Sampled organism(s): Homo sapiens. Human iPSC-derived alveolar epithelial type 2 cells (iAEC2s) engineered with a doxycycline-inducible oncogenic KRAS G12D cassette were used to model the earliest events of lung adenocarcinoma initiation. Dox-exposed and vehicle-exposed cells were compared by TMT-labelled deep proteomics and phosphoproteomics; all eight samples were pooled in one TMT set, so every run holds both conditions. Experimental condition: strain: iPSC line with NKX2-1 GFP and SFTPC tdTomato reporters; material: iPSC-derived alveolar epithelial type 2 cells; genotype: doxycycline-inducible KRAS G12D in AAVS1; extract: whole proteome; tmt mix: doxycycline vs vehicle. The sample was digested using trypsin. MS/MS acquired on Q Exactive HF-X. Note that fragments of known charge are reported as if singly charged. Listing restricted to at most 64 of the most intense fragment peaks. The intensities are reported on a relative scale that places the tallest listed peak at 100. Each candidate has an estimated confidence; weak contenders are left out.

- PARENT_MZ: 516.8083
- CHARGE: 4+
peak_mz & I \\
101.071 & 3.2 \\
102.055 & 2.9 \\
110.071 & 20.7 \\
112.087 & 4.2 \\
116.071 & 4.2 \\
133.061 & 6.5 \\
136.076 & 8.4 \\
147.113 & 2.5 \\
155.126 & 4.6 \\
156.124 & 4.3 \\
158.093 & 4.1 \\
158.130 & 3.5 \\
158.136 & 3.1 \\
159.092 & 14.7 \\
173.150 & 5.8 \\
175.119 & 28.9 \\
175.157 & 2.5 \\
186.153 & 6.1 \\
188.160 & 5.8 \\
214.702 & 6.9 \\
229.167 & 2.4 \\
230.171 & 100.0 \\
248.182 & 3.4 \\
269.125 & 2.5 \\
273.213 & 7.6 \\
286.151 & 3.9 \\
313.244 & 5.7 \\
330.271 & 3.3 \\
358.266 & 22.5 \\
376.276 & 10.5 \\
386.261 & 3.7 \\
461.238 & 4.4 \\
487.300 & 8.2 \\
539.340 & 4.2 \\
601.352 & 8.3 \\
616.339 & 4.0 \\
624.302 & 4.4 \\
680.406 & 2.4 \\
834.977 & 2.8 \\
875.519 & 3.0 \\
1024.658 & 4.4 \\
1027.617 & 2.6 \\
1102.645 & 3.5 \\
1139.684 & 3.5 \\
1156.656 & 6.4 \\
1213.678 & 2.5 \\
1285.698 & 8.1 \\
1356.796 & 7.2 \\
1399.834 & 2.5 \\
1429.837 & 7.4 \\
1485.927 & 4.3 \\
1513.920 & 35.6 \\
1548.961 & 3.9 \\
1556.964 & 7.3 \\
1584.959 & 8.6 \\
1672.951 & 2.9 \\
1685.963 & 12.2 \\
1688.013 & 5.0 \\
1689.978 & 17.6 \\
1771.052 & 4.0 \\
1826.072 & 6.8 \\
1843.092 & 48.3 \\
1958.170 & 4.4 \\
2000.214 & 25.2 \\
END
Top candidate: [TMT6plex]-M[Oxidation]VK[TMT6plex]EK[TMT6plex]EEAIQR (good, 90%)
Modified residues: a TMT 6/10/11-plex tag on the N-terminus, oxidation on M1, a TMT 6/10/11-plex tag on K3 and a TMT 6/10/11-plex tag on K5 | Molecular formula: C81[13C]12H161N20[15N]3O26S | Precursor mass error: +1.1 ppm | Bonds covered: 5 of 10 | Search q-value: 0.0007 | From protein: Formin-like protein 2 (FMNL2, Q96PY5) | Precursor neutral mass: 2063.204 Da | Order taken from the database: V2-E4, K5-E6, A8-Q10
Fragment matches: 175.12 y1; 487.30 y4; 616.34 y5; 1102.65 y7; 1688.01 y10; 158.09 y1-NH3; 286.15 y2-NH3; 1213.68 y8-H2O; 1513.92 b7-CH4SO; 1584.96 b8-CH4SO; 101.07 Q immonium; 102.06 E immonium; 112.09 R-NH3 immonium; 230.17 intact tag